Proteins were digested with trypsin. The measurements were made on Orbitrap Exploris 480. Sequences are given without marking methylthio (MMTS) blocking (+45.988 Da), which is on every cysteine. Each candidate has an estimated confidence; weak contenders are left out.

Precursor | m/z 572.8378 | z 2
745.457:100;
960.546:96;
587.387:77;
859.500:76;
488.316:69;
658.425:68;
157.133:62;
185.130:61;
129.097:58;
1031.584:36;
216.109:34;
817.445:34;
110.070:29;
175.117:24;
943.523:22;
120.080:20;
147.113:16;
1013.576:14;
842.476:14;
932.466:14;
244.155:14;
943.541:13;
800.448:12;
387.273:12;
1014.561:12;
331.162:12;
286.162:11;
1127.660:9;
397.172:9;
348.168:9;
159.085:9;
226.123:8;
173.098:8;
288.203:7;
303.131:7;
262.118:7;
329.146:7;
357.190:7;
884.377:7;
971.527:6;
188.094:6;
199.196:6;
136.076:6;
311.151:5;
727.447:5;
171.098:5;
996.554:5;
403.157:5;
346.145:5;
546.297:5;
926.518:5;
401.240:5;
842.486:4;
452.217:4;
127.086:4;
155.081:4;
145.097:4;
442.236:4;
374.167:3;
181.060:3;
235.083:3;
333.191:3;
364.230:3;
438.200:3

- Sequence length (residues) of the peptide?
  Residue count: 11.

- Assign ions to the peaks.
  175.117 → y1 +R
288.203 → y2 +L
387.273 → y3 +V
488.316 → y4 +T
587.387 → y5 +V
658.425 → y6 +A
745.457 → y7 +S
859.500 → y8 +N
960.546 → y9 +T
1031.584 → y10 +A
185.130 → b2 +LA
727.447 → y7-H2O
364.230 → y7-H2O++
842.476 → y8-NH3
943.523 → y9-NH3
1013.576 → y10-H2O
1014.561 → y10-NH3
157.133 → a2
303.131 → TNS internal
374.167 → ATNS internal

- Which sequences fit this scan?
  LATNSAVTVLR
Chance of being right: 0.99
Alternative assignments: none

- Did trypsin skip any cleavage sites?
  Missed sites: 0.